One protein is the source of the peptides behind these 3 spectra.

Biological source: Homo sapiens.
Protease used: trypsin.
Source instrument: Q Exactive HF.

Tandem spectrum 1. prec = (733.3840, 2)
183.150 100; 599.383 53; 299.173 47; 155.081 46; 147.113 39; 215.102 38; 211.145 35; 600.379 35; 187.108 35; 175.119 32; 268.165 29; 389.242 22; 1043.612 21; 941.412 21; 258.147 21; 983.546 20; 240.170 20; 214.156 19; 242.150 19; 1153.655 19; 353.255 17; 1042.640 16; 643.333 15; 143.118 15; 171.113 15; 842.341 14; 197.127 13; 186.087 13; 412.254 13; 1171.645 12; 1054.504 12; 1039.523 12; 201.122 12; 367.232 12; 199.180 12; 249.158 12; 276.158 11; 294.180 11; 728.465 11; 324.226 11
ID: IGQLLVC(+57.02)N(+0.98)C(+57.02)IFK
Est. probability: 0.95
Identified fragments:
143.118	a2
147.113	y1
171.113	b2
294.180	y2
299.173	b3
412.254	b4
842.341	y6
941.412	y7
1054.504	y8

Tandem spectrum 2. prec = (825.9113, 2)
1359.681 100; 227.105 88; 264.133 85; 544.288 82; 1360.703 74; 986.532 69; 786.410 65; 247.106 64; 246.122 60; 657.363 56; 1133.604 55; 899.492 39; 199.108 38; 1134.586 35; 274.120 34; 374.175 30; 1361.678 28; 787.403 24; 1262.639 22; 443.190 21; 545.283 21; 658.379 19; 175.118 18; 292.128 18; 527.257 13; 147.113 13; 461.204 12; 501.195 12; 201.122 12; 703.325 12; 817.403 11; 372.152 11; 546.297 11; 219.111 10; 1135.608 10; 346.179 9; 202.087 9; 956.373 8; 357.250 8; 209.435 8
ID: QYPEFSIELPNTGR
Est. probability: 0.99
Identified fragments:
175.118	y1
199.108	int. PE-CO
201.122	int. SI
227.105	int. PE
264.133	a2
274.120	b2-H2O
292.128	b2
372.152	b3-NH3
461.204	int. PEFS
501.195	b4-NH3
527.257	y5-NH3
544.288	y5
657.363	y6
703.325	int. PEFSIE
786.410	y7
817.403	prec-NH3++
899.492	y8
986.532	y9
1133.604	y10
1262.639	y11
1359.681	y12

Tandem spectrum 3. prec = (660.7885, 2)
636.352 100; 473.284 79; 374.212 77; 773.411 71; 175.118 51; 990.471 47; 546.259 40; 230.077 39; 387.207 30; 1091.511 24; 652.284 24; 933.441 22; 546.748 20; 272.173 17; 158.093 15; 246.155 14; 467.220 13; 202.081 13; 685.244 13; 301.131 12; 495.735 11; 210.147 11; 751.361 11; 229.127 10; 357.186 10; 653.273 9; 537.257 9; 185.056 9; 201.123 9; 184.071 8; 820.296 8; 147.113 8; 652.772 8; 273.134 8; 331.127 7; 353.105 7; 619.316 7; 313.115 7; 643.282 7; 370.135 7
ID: NDTGC(+57.02)HYVGAAR
Est. probability: 0.99
Identified fragments:
158.093	y1-NH3
175.118	y1
202.081	a2
229.127	y2-NH3
230.077	b2
246.155	y2
273.134	int. HY-CO
301.131	int. HY
313.115	b3-H2O
331.127	b3
357.186	y4-NH3
370.135	b4-H2O
374.212	y4
387.207	y7++
467.220	y8++
473.284	y5
495.735	y9++
537.257	y10-H2O++
546.259	y10++
619.316	y6-NH3
636.352	y6
652.284	prec-NH3++
685.244	b6
773.411	y7
933.441	y8
990.471	y9
1091.511	y10

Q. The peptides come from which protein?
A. Protein-glutamine gamma-glutamyltransferase 4 (TGM4, P49221).

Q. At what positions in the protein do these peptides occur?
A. NDTGCHYVGAAR (161-172), QYPEFSIELPNTGR (585-598), IGQLLVCNCIFK (599-610).

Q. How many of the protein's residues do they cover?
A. 38 of 684 amino acid residues (6%).